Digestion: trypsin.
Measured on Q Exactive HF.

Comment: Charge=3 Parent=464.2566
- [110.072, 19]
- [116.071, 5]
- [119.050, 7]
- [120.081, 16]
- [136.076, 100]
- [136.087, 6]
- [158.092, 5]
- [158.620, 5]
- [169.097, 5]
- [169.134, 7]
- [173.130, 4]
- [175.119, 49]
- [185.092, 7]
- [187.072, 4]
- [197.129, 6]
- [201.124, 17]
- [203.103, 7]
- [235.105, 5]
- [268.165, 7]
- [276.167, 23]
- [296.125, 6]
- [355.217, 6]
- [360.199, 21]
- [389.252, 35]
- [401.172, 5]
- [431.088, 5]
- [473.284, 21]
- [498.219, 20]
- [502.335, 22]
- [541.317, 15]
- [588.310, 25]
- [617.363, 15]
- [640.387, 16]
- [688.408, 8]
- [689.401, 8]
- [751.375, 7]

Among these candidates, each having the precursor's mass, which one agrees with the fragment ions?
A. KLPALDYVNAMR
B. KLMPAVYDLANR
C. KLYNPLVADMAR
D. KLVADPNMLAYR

B, i.e. KLMPAVYDLANR. Matched b and y ions: 1 for A, 7 for B, 1 for C and 1 for D.

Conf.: 0.99
Annotated peaks: 136.076 imm Y; 158.092 y1-NH3; 169.097 internal-PA; 175.119 y1; 268.165 internal-PAV; 355.217 b3-H2O; 360.199 y3; 473.284 y4; 541.317 b5; 588.310 y5; 640.387 b6; 751.375 y6